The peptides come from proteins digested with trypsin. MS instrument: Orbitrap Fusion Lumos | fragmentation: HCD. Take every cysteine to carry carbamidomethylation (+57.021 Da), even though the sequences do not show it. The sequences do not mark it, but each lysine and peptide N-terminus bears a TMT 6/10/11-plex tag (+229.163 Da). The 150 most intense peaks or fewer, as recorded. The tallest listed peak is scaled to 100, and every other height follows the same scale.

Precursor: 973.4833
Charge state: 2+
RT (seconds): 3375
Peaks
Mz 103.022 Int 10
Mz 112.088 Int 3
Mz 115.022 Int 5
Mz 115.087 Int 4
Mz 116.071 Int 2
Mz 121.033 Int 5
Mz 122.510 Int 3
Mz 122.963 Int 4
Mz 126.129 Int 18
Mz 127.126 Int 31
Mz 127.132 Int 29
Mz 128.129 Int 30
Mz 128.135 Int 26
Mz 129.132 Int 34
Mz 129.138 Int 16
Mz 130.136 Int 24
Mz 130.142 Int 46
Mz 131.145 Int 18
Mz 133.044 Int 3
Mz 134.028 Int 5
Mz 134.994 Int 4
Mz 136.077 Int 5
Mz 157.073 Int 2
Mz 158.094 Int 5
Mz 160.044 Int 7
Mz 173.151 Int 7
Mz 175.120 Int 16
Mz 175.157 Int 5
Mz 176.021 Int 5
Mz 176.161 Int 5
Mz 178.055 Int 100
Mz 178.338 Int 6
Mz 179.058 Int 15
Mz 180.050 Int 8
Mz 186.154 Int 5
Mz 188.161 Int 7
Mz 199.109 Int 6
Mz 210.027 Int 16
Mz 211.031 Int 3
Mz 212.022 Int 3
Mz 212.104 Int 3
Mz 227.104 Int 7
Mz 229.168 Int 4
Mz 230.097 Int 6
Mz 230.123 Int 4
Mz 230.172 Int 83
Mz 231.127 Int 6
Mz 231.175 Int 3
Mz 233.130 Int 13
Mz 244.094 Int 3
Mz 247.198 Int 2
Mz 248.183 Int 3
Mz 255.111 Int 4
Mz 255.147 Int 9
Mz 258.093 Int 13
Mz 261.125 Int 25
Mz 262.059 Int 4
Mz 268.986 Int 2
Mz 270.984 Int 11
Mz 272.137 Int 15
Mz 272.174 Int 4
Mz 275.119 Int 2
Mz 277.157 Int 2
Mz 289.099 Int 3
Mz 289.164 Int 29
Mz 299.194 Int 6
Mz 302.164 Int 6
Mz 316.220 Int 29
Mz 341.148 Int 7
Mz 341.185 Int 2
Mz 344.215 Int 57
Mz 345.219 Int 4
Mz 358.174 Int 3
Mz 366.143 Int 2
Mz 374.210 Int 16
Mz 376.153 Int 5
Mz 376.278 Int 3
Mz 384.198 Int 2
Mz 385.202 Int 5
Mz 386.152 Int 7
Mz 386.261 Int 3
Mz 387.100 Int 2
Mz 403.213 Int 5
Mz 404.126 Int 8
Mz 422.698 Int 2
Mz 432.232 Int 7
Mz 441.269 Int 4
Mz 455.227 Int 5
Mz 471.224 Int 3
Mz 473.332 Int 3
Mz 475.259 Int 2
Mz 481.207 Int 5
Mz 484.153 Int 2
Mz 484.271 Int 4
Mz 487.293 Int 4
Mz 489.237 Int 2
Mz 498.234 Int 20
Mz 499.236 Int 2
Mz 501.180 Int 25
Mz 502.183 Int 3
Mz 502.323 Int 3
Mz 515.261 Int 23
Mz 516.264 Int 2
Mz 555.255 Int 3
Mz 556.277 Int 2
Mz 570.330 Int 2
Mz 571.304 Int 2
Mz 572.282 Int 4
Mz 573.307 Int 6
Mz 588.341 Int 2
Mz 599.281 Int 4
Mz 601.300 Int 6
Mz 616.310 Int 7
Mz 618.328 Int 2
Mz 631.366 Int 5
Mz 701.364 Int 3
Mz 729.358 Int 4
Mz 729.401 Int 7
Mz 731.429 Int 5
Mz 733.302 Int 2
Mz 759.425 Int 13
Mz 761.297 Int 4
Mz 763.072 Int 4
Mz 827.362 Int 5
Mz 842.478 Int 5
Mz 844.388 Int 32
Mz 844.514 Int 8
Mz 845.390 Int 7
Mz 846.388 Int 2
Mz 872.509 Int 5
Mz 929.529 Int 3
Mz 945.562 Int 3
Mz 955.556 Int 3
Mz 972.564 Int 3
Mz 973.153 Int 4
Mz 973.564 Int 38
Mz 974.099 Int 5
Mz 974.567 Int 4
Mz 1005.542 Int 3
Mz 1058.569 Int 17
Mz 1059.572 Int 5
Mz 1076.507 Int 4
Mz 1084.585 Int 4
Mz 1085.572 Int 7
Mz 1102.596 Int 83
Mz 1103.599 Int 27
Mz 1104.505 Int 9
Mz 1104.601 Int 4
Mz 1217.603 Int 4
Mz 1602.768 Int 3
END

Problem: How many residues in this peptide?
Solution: The peptide has 14 residues.

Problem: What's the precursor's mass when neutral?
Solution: The calculation (m/z − 1.00728) × 2 returns 1944.952 Da.

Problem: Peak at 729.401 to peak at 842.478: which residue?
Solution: They sit 113.077 apart, and that matches leucine or isoleucine (L/I) (residue mass 113.084).

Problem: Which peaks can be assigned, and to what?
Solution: 175.12 -> y1 +R, 289.16 -> y2 +N, 515.26 -> y4 +PE, 616.31 -> y5 +T, 729.40 -> y6 +L, 842.48 -> y7 +I, 1005.54 -> y8 +Y, 1102.60 -> y9 +P, 1602.77 -> y13, 344.22 -> b1 +N, 441.27 -> b2 +P, 601.30 -> b3 +C, 729.36 -> b4 +Q, 844.39 -> b5 +D, 1104.51 -> b7 +PY, 158.09 -> y1-NH3, 272.14 -> y2-NH3, 498.23 -> y4-NH3, 599.28 -> y5-NH3, 1084.59 -> y9-H2O, 1085.57 -> y9-NH3, 827.36 -> b5-NH3, 316.22 -> a1, 573.31 -> a3, 701.36 -> a4, 1076.51 -> a7, 341.15 -> internal QDP, 374.21 -> internal PYI, 376.15 -> internal DPY, 386.15 -> internal PCQ, 404.13 -> internal CQD, 487.29 -> internal PYIL, 489.24 -> internal DPYI, 501.18 -> internal PCQD, 588.34 -> internal PYILT, 761.30 -> internal PCQDPY, 112.09 -> imm. R-NH3, 133.04 -> imm. C(cam), 136.08 -> imm. Y, 230.17 -> whole tag, 126.13 -> reporter, 127.13 -> reporter, 127.13 -> reporter, 128.13 -> reporter, 128.14 -> reporter, 129.13 -> reporter, 129.14 -> reporter, 130.14 -> reporter, 130.14 -> reporter, 131.15 -> reporter, 231.18 -> whole tag M+1, 345.22 -> b1 M+1, 499.24 -> y4-NH3 M+1, 502.18 -> internal PCQD M+1, 516.26 -> y4 M+1, 845.39 -> b5 M+1, 846.39 -> b5 M+2, 1103.60 -> y9 M+1, 1104.60 -> y9 M+2

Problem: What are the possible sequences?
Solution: NPCQDPYILTPENR [near certain]

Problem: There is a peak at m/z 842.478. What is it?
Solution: The peak at m/z 842.478 is assigned to y7, which represents the last 7 residues (ILTPENR), charge 1+.

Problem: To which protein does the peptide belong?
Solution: EGF-containing fibulin-like extracellular matrix protein 1 (EFEMP1, Q12805, Homo sapiens), residues 363 to 376.

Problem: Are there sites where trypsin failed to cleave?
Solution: Zero.

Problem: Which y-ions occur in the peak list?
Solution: y1, y2, y4, y5, y6, y7, y8, y9 and y13.